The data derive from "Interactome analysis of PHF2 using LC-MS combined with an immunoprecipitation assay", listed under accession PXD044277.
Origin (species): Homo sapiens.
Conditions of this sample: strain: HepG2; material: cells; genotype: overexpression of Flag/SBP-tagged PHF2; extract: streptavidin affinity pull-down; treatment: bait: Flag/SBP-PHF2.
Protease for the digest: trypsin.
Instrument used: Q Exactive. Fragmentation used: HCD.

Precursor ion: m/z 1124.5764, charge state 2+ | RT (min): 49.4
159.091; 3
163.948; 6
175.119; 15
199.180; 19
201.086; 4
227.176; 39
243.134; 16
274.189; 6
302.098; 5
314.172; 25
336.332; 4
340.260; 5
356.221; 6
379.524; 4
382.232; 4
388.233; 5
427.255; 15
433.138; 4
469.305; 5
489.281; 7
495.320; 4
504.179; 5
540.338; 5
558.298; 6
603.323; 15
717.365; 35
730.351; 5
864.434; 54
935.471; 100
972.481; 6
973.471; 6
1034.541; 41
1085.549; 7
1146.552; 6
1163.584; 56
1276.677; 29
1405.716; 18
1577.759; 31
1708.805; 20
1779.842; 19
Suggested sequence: LLLEAMD(cam)ELEVAFNNTNVR, 0.85; or something unlisted, 0.15
Mods: carbamidomethylation on D7
Precursor mass error: +7.9 ppm
Matched intensity: 94%
Cleavages seen: 17 of 18
Organism: Homo sapiens
Measured neutral mass: 2247.138 Da
Peaks accounted for:
m/z 175.119: y1
m/z 199.180: a2
m/z 201.086: internal EA
m/z 227.176: b2
m/z 243.134: internal LE
m/z 274.189: y2
m/z 302.098: internal D(cam)E
m/z 314.172: internal LEA
m/z 340.260: b3
m/z 356.221: internal LLE
m/z 388.233: y3
m/z 427.255: internal LLEA
m/z 433.138: internal MD(cam)E
m/z 469.305: b4
m/z 489.281: y4
m/z 504.179: internal EAMD(cam)
m/z 540.338: b5
m/z 603.323: y5
m/z 717.365: y6
m/z 864.434: y7
m/z 935.471: y8
m/z 972.481: b8
m/z 1034.541: y9
m/z 1085.549: b9
m/z 1146.552: y10-NH3
m/z 1163.584: y10
m/z 1276.677: y11
m/z 1405.716: y12
m/z 1577.759: y13
m/z 1708.805: y14
m/z 1779.842: y15